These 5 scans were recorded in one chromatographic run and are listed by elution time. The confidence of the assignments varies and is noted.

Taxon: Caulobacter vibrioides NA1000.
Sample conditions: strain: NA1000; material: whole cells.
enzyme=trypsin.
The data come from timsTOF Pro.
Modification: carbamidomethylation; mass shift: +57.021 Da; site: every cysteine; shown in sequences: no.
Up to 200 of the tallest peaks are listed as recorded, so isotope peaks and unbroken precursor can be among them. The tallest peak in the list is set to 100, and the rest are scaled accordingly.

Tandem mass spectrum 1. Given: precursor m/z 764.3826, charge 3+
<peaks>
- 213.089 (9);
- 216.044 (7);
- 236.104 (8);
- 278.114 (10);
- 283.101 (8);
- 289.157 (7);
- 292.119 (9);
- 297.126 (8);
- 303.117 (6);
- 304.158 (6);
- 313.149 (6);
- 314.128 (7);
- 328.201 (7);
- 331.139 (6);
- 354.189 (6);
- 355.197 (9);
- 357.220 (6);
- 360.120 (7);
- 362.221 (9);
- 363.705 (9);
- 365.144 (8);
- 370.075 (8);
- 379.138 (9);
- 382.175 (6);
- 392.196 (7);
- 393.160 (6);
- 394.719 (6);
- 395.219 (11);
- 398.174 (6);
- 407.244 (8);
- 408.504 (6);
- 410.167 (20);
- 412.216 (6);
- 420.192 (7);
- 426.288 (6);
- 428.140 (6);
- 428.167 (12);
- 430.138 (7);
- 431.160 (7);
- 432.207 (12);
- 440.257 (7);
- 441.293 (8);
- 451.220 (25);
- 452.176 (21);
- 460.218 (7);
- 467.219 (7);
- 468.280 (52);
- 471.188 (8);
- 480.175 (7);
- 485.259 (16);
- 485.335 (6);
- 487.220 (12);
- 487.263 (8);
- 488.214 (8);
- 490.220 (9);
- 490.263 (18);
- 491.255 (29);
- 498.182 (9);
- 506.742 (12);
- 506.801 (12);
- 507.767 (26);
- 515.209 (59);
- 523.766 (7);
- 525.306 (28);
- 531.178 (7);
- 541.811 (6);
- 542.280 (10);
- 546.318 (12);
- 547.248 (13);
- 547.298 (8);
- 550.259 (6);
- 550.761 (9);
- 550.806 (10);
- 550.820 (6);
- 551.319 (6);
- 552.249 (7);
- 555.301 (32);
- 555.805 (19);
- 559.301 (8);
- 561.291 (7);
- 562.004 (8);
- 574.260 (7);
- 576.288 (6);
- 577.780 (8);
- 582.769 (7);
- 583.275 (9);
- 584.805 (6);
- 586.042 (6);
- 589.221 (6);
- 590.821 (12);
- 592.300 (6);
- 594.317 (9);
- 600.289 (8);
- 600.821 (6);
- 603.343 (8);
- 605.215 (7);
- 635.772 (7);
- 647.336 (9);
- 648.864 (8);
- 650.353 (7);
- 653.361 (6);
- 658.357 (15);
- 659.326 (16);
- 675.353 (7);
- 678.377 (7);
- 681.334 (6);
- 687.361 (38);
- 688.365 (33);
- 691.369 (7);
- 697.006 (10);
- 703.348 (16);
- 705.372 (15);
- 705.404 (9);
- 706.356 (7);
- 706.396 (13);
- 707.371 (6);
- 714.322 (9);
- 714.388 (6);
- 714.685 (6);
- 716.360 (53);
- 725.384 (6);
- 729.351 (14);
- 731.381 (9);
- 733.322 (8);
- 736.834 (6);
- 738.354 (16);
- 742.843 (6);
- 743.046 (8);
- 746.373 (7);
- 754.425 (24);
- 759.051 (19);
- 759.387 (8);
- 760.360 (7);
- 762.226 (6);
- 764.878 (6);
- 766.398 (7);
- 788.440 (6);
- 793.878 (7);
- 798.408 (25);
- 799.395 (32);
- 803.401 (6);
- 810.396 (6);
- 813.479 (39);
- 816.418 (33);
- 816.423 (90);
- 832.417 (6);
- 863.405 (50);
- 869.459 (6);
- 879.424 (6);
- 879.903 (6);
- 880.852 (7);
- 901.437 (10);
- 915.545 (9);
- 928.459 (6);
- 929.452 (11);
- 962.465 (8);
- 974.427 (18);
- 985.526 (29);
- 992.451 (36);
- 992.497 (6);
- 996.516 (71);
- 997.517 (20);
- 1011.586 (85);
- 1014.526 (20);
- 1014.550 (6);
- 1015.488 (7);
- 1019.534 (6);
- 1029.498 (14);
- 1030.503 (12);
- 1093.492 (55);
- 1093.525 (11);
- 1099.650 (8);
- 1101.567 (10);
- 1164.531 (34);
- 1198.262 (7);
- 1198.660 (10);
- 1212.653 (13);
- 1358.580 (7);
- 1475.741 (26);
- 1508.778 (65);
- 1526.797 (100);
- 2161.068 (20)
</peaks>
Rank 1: IPSAVGYQPTLATEM[Oxidation]GNLQER (confidence 90%)
Modified residues: oxidation on M15
Mass error: -0.2 ppm
Order not fixed by the main ion series: I1-V5, Y7-Q8, P9-T10, G16-Q19, E20-R21
Peak annotations: b8 = 816.42; b10-H2O = 996.52; y9 = 1093.49; y6 = 716.36; b5 = 468.28; y7 = 863.41; y8 = 992.45; y10 = 1164.53; b8-NH3 = 799.40; b6 = 525.31; y13 = 1475.74; b8-H2O = 798.41; b10-H2O iso1 = 997.52; b10 = 1014.53; y8-H2O = 974.43; y13 2+ = 738.35; y9-CH4SO = 1029.50; y13-H2O 2+ = 729.35; y9 2+ = 547.25; y9-CH4SO iso1 = 1030.50; y7 2+ = 432.21; b12 = 1198.66; y10 2+ iso1 = 583.28; internal-PSAV = 355.20; precursor-CH4SO 3+ = 743.05; y8-NH3 2+ = 488.21; y10-NH3 2+ = 574.26; y10 2+ = 582.77; y14-NH3 2+ = 793.88; y2 = 304.16; y12-NH3 2+ = 681.33

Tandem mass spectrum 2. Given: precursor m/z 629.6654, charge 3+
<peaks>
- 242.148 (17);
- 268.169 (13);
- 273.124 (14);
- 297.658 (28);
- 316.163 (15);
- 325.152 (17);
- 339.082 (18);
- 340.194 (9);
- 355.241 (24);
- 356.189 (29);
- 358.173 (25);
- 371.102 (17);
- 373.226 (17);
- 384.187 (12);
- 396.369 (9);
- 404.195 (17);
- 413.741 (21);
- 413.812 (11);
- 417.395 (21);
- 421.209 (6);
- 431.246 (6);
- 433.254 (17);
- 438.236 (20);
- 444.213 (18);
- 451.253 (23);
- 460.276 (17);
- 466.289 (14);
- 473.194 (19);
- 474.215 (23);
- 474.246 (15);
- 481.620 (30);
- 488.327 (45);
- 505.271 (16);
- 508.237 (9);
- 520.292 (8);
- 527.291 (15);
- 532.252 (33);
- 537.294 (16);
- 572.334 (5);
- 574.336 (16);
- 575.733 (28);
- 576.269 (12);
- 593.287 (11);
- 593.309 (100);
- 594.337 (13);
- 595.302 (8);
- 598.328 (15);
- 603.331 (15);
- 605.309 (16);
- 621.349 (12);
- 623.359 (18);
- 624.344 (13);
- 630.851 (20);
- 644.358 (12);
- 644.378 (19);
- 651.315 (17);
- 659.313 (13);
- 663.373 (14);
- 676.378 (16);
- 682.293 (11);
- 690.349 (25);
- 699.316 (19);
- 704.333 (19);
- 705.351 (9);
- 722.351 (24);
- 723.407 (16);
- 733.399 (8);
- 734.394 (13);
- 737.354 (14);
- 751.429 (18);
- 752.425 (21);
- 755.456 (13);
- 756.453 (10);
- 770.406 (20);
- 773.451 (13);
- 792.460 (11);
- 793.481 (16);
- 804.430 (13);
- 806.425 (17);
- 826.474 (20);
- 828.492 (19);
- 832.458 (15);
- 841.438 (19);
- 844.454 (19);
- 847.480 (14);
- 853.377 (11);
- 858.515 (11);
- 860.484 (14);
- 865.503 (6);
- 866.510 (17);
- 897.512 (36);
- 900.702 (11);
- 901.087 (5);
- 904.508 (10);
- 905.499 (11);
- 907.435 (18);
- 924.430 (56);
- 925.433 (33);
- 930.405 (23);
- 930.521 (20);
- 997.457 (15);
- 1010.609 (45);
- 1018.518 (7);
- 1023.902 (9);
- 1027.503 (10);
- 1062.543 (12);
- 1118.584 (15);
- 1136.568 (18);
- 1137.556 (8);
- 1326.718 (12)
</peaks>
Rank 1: QIPAVNGALVAMEPYTGR (confidence 90%)
Modified residues: none
Mass error: +1.2 ppm
Order not fixed by the main ion series: Q1-I2, P3-N6, G7-A8, L9-V10, P14-R18
Peak annotations: y5 = 593.31; y8 = 924.43; y8 iso1 = 925.43; y6 = 722.35; y6-H2O = 704.33; y10 = 1136.57; b6 = 623.36; b2 = 242.15; y3-NH3 = 316.16; y10-H2O = 1118.58; b9-NH3 = 847.48; b8-NH3 = 734.39; y5-NH3 = 576.27; y7 = 853.38; y11-H2O 2+ = 595.30; b8-H2O = 733.40

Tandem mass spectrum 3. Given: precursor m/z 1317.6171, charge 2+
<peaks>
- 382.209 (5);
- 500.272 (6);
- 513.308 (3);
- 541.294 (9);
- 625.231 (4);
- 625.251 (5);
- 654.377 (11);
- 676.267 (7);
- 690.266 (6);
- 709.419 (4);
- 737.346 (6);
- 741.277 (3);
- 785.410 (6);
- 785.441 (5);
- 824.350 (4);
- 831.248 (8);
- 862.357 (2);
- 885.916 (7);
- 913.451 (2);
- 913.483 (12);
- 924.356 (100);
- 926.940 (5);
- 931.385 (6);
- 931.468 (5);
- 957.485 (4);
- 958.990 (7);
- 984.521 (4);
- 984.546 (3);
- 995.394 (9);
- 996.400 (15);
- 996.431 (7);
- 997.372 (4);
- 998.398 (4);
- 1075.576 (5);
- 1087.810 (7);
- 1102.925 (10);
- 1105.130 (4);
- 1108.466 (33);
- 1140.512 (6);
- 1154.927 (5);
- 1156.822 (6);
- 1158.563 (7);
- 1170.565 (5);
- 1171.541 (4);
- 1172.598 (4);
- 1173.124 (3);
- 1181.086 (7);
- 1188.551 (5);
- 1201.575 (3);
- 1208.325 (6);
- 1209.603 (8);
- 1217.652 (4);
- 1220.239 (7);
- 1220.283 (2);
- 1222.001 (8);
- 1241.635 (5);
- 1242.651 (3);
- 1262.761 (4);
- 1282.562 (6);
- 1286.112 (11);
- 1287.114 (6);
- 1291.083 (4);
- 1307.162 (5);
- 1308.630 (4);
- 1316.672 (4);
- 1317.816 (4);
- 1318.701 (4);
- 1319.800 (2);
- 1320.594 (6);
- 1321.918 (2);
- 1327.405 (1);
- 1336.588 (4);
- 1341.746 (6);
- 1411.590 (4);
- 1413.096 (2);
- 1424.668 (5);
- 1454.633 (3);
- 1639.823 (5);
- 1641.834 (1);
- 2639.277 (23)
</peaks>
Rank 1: LIEQGLMQADAGADILAPSDMM[Oxidation]DGR (confidence 50%) / LIEQGLMQADAGADILAPSDM[Oxidation]MDGR (confidence 40%)
These differ only in where the modification sits.
Peak annotations for the first candidate: y8 = 924.36; y10 = 1108.47; b8 = 913.48; b6 = 654.38; b5 = 541.29; y9 = 995.39; b12-H2O = 1209.60; y6-CH4SO = 676.27; b7 = 785.41; y9-CH4SO = 931.39; y5 = 625.25; b16 = 1639.82; b11 = 1170.57; precursor-H2O 2+ = 1308.63; b9 = 984.52; y12 = 1336.59

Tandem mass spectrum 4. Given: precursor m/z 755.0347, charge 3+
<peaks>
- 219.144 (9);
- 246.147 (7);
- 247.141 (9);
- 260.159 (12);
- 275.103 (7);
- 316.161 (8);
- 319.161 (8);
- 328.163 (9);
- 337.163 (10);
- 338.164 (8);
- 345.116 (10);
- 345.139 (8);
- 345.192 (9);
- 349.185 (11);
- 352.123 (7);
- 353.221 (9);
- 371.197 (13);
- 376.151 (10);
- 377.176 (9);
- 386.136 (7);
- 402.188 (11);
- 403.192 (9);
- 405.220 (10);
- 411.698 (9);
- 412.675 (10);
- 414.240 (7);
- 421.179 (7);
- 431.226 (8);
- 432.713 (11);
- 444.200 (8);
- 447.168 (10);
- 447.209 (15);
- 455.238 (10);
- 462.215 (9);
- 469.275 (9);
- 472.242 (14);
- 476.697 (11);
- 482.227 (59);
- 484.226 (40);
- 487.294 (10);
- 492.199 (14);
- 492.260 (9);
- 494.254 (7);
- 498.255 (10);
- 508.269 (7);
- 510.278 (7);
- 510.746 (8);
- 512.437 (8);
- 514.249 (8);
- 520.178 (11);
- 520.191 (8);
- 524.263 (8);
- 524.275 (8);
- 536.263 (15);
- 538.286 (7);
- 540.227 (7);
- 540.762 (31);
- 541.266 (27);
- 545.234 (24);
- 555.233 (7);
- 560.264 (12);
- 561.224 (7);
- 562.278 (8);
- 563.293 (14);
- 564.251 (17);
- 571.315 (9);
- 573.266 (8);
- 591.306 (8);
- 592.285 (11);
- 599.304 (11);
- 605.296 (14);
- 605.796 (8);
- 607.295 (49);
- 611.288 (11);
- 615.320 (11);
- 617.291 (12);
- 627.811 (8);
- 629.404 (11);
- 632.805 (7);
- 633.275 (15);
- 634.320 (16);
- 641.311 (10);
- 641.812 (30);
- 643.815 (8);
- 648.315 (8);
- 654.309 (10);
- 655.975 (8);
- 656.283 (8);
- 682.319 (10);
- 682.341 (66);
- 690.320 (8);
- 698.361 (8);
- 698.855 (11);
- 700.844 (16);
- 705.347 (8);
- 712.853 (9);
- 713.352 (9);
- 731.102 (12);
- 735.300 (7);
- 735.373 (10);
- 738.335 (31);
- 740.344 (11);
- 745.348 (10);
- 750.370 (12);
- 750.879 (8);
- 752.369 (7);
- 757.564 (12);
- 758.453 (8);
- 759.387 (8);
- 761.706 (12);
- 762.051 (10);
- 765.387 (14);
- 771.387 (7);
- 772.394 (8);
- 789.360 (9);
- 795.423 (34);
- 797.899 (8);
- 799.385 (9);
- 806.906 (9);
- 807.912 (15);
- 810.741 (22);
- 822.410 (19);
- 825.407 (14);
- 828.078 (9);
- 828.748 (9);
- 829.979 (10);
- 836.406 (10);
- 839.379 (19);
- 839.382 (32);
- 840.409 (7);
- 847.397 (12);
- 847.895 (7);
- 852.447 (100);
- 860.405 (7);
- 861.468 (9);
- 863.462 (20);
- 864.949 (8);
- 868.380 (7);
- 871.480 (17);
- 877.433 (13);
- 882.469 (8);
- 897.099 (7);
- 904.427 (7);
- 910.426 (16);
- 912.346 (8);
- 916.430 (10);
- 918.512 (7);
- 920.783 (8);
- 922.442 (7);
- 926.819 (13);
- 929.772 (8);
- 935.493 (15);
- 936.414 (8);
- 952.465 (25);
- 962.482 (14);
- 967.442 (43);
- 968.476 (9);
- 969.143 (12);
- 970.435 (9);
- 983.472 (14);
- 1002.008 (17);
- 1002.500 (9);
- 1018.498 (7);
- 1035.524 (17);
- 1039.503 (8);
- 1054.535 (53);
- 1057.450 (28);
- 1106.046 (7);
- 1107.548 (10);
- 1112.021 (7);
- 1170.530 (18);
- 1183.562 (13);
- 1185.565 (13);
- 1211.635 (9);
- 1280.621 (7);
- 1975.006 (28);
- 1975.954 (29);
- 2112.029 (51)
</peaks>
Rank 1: HAQAGAAMTAGLEAMGLSIYGDK (confidence 99%)
Modified residues: none
Mass error: +2.2 ppm
Order not fixed by the main ion series: H1-Q3, A4-A6, S18-I19, G21-K23
Peak annotations: y8 = 852.45; y6 = 682.34; y4 = 482.23; y10 = 1054.54; b7 = 607.30; b11 = 967.44; b11 2+ = 484.23; y7 = 795.42; b9 = 839.38; b8 = 738.34; b12 2+ = 540.76; b12 2+ iso1 = 541.27; b10 = 910.43; b5-H2O = 447.21; b6 = 536.26; b13 2+ = 605.30; y9 = 983.47; y11 = 1183.56; y11 2+ = 592.29; b3 = 337.16; y14 2+ = 712.85; internal-AQAG = 328.16; y14 2+ iso1 = 713.35; b13 2+ iso1 = 605.80; y3 = 319.16; b14 = 1280.62
Further peaks fit a co-eluting peptide: VIAGGANNQLADAMIGQTVFDR (3+), giving b6 = 469.28; y6 = 765.39; y7 = 822.41; y8 = 935.49

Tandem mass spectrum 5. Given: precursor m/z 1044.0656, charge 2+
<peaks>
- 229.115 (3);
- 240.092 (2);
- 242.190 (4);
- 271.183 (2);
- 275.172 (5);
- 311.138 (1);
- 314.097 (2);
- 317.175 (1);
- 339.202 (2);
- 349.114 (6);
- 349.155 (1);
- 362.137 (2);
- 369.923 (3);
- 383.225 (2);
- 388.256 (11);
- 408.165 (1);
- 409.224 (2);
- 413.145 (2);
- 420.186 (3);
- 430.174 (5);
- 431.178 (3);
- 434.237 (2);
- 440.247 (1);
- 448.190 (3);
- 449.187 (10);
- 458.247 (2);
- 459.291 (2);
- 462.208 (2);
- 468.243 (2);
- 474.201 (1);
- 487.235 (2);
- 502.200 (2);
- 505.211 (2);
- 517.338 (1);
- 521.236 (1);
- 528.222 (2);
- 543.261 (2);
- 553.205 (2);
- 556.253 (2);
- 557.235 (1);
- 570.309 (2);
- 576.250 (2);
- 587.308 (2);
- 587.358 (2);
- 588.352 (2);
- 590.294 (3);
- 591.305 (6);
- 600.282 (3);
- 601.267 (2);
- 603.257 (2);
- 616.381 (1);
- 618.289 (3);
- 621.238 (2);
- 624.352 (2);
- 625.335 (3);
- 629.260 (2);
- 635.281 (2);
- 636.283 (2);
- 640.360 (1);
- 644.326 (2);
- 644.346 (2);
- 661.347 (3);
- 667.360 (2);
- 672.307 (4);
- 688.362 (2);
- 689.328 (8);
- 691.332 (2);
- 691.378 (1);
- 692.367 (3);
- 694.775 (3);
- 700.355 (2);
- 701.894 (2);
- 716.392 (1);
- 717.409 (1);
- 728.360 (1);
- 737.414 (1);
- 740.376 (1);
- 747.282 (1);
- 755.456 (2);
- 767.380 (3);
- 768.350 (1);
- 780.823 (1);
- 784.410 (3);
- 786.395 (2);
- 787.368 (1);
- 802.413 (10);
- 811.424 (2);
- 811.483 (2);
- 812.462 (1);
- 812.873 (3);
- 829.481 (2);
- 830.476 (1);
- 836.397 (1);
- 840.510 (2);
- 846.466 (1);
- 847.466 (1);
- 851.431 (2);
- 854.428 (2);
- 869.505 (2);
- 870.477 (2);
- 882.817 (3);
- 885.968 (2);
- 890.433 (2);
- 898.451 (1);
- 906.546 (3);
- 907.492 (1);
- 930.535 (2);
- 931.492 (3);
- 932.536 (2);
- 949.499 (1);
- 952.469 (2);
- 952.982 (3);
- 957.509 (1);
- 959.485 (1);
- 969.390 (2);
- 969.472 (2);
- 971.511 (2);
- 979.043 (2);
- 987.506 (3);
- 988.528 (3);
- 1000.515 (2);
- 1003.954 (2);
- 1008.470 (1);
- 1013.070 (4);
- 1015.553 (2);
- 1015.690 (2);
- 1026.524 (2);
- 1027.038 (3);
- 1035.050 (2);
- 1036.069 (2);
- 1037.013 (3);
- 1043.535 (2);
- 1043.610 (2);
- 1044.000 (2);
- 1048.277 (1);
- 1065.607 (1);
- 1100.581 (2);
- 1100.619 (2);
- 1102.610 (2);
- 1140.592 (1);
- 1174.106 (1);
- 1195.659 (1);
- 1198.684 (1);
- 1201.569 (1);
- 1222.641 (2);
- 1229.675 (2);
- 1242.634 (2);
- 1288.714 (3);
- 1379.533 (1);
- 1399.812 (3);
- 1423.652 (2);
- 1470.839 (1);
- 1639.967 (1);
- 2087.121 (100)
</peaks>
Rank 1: NM[Oxidation]SVGLALGQGLTLEQALAGK (confidence 99%)
Modified residues: oxidation on M2
Mass error: +3.5 ppm
Order not fixed by the main ion series: N1-S3, G9-Q10, G11-L12, A19-K21
Peak annotations: precursor = 2087.12; y4 = 388.26; b8 = 802.41; b7 = 689.33; b3 = 349.11; b4-H2O = 430.17; y3 = 275.17; b7-NH3 = 672.31; b7-CH4SO = 625.34; b8-H2O = 784.41; a6 = 590.29; b4 = 448.19; b6 = 618.29; b6-H2O = 600.28; b4-H2O iso1 = 431.18; b10 = 987.51; y11 = 1100.62; y5 = 459.29; y6 = 587.36; b11-H2O = 1026.52; precursor-H2O 2+ = 1035.05; y8-H2O = 811.48; y8 = 829.48; b5 = 505.21; b6-NH3 = 601.27; b10-H2O = 969.47; y9 = 930.54; y7 = 716.39; b12-NH3 = 1140.59; y14-NH3 2+ = 691.38; y17 = 1639.97; y8-NH3 = 812.46